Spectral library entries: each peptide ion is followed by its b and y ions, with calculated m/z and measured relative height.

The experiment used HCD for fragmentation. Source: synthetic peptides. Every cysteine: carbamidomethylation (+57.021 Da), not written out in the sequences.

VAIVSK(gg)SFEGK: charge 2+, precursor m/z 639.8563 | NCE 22
	Masse 147.113 Int. 5 y1
	Masse 171.113 Int. 26 b2
	Masse 204.134 Int. 21 y2
	Masse 284.197 Int. 52 b3
	Masse 333.177 Int. 6 y3
	Masse 383.265 Int. 23 b4
	Masse 448.727 Int. 6 y7++
	Masse 470.297 Int. 6 b5
	Masse 480.245 Int. 9 y4
	Masse 498.261 Int. 13 y8++
	Masse 554.803 Int. 80 y9++
	Masse 567.277 Int. 20 y5
	Masse 590.322 Int. 24 y10++
	Masse 712.435 Int. 11 b6
	Masse 799.467 Int. 5 b7
	Masse 809.415 Int. 21 y6
	Masse 896.447 Int. 100 y7
	Masse 946.536 Int. 4 b8
	Masse 995.516 Int. 85 y8
	Masse 1075.578 Int. 17 b9
	Masse 1108.600 Int. 26 y9
	Masse 1132.600 Int. 4 b10
	Masse 1179.637 Int. 3 y10

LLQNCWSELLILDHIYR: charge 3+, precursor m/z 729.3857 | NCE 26
	Masse 227.175 Int. 37 b2
	Masse 355.234 Int. 17 b3
	Masse 465.264 Int. 10 y7++
	Masse 578.348 Int. 7 y9++
	Masse 588.325 Int. 7 y4
	Masse 629.308 Int. 7 b5
	Masse 686.385 Int. 37 y11++
	Masse 703.352 Int. 17 y5
	Masse 779.425 Int. 40 y12++
	Masse 816.436 Int. 20 y6
	Masse 859.440 Int. 37 y13++
	Masse 916.462 Int. 100 y14++
	Masse 929.520 Int. 17 y7
	Masse 980.491 Int. 100 y15++
	Masse 1031.462 Int. 7 b8
	Masse 1037.033 Int. 10 y16++
	Masse 1371.763 Int. 7 y11

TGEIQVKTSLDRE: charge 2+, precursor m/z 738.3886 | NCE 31
	Masse 159.076 Int. 21 b2
	Masse 288.119 Int. 100 b3
	Masse 304.162 Int. 29 y2
	Masse 401.203 Int. 29 b4
	Masse 529.262 Int. 29 b5
	Masse 538.291 Int. 14 y9++
	Masse 594.833 Int. 50 y10++
	Masse 619.305 Int. 29 y5
	Masse 628.330 Int. 21 b6
	Masse 659.354 Int. 14 y11++
	Masse 664.862 Int. 14 b12++
	Masse 687.865 Int. 14 y12++
	Masse 720.352 Int. 86 y6
	Masse 848.447 Int. 100 y7
	Masse 947.516 Int. 64 y8
	Masse 1075.574 Int. 43 y9
	Masse 1188.658 Int. 14 y10

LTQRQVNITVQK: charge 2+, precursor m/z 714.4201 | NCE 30
	Masse 147.113 Int. 33 y1
	Masse 275.171 Int. 56 y2
	Masse 374.240 Int. 33 y3
	Masse 420.738 Int. 22 b7++
	Masse 475.287 Int. 33 y4
	Masse 477.280 Int. 11 b8++
	Masse 527.804 Int. 33 b9++
	Masse 726.426 Int. 22 b6
	Masse 840.469 Int. 33 b7
	Masse 953.553 Int. 44 b8
	Masse 1054.600 Int. 44 b9
	Masse 1153.669 Int. 100 b10
	Masse 1281.727 Int. 44 b11

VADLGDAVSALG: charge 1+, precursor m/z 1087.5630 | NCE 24
	Masse 286.140 Int. 4 b3
	Masse 347.193 Int. 1 y4
	Masse 399.224 Int. 3 b4
	Masse 446.261 Int. 1 y5
	Masse 456.245 Int. 16 b5
	Masse 517.298 Int. 4 y6
	Masse 571.272 Int. 20 b6
	Masse 632.325 Int. 1 y7
	Masse 642.309 Int. 67 b7
	Masse 689.346 Int. 4 y8
	Masse 741.378 Int. 100 b8
	Masse 802.430 Int. 4 y9
	Masse 828.410 Int. 25 b9
	Masse 899.447 Int. 60 b10
	Masse 917.457 Int. 3 y10
	Masse 1012.531 Int. 74 b11

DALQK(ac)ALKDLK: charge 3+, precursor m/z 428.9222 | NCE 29
	Masse 147.113 Int. 32 y1
	Masse 187.071 Int. 48 b2
	Masse 260.197 Int. 100 y2
	Masse 300.155 Int. 4 b3
	Masse 344.224 Int. 2 y6++
	Masse 375.224 Int. 11 y3
	Masse 429.276 Int. 23 y7++
	Masse 493.306 Int. 45 y8++
	Masse 503.319 Int. 11 y4
	Masse 549.848 Int. 97 y9++
	Masse 585.366 Int. 10 y10++
	Masse 616.403 Int. 12 y5
	Masse 687.440 Int. 29 y6
	Masse 857.545 Int. 36 y7
	Masse 910.536 Int. 3 b8
	Masse 985.604 Int. 2 y8

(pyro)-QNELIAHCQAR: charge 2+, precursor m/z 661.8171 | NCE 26
	Masse 175.119 Int. 7 y1
	Masse 226.082 Int. 3 b2
	Masse 336.156 Int. 5 y5++
	Masse 355.125 Int. 48 b3
	Masse 371.674 Int. 9 y6++
	Masse 374.215 Int. 6 y3
	Masse 428.216 Int. 15 y7++
	Masse 468.209 Int. 51 b4
	Masse 484.758 Int. 12 y8++
	Masse 534.245 Int. 22 y4
	Masse 549.280 Int. 4 y9++
	Masse 581.293 Int. 21 b5
	Masse 652.330 Int. 8 b6
	Masse 671.304 Int. 47 y5
	Masse 742.341 Int. 100 y6
	Masse 789.389 Int. 7 b7
	Masse 855.425 Int. 31 y7
	Masse 968.509 Int. 2 y8
	Masse 1148.515 Int. 3 b10

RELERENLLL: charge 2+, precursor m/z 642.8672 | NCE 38
	Masse 132.102 Int. 25 y1
	Masse 245.186 Int. 47 y2
	Masse 286.151 Int. 36 b2
	Masse 342.693 Int. 42 b5++
	Masse 399.235 Int. 25 b3
	Masse 407.214 Int. 50 b6++
	Masse 464.236 Int. 100 b7++
	Masse 520.778 Int. 58 b8++
	Masse 528.278 Int. 97 b4
	Masse 577.320 Int. 72 b9++
	Masse 684.379 Int. 8 b5
	Masse 757.457 Int. 39 y6
	Masse 886.499 Int. 42 y7
	Masse 999.583 Int. 69 y8
	Masse 1128.626 Int. 75 y9

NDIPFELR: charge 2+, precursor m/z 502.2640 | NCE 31
	Masse 175.119 Int. 7 y1
	Masse 230.077 Int. 42 b2
	Masse 288.203 Int. 10 y2
	Masse 331.187 Int. 13 y5++
	Masse 343.161 Int. 18 b3
	Masse 417.246 Int. 3 y3
	Masse 564.314 Int. 5 y4
	Masse 661.367 Int. 100 y5
	Masse 774.451 Int. 9 y6
	Masse 889.478 Int. 2 y7

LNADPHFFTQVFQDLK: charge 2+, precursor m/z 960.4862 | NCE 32
	Masse 147.113 Int. 27 y1
	Masse 228.134 Int. 30 b2
	Masse 260.197 Int. 46 y2
	Masse 299.171 Int. 8 b3
	Masse 375.224 Int. 23 y3
	Masse 414.198 Int. 19 b4
	Masse 503.282 Int. 16 y4
	Masse 511.251 Int. 4 b5
	Masse 586.280 Int. 9 b10++
	Masse 635.814 Int. 7 b11++
	Masse 648.310 Int. 19 b6
	Masse 650.351 Int. 36 y5
	Masse 705.364 Int. 34 y11++
	Masse 749.419 Int. 14 y6
	Masse 753.891 Int. 100 y12++
	Masse 795.378 Int. 16 b7
	Masse 811.404 Int. 5 y13++
	Masse 846.923 Int. 2 y14++
	Masse 877.478 Int. 9 y7
	Masse 887.433 Int. 2 b15++
	Masse 903.944 Int. 8 y15++
	Masse 942.447 Int. 13 b8
	Masse 978.525 Int. 29 y8
	Masse 1043.495 Int. 10 b9
	Masse 1125.594 Int. 52 y9
	Masse 1171.553 Int. 19 b10
	Masse 1270.621 Int. 28 b11
	Masse 1272.662 Int. 65 y10
	Masse 1409.721 Int. 14 y11
	Masse 1417.690 Int. 13 b12
	Masse 1506.774 Int. 35 y12
	Masse 1660.775 Int. 11 b14
	Masse 1773.859 Int. 3 b15